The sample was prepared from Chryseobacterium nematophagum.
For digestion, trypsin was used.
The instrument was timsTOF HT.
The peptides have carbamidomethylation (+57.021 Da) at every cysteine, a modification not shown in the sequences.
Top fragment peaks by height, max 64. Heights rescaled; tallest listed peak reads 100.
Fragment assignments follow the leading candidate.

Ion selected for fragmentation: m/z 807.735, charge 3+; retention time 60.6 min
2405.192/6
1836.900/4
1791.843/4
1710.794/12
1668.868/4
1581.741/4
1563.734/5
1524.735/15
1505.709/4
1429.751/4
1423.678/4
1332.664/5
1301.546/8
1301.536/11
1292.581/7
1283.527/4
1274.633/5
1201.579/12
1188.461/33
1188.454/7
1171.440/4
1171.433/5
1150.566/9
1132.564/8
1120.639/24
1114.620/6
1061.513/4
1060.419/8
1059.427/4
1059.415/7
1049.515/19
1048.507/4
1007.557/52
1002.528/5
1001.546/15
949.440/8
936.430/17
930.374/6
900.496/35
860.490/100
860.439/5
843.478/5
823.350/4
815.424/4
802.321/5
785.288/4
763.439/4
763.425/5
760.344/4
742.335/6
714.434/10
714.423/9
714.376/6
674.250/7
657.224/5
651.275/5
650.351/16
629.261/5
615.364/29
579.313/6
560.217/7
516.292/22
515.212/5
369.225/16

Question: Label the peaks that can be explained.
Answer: 579.31: y5+, 650.35: y6+, 763.44: y7+, 860.49: y8+, 1007.56: y9+, 1120.64: y10+, 560.22: b5+, 674.25: b6+, 802.32: b8+, 930.37: b9+, 1059.42: b10+, 1188.46: b11+, 1301.55: b12+, 657.22: b6-NH3+, 785.29: b8-NH3+, 1171.43: b11-NH3+, 1283.53: b12-H2O+, 1060.42: b10+ M+1

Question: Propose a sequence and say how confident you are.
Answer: ADNQMNGAQEEIIFPIAFDGIK (prob. 99%)

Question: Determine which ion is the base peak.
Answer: The peak at m/z 860.490 belongs to y8+, i.e. the last 8 residues (PIAFDGIK), charge 1+.

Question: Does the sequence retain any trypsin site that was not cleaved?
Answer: It has none.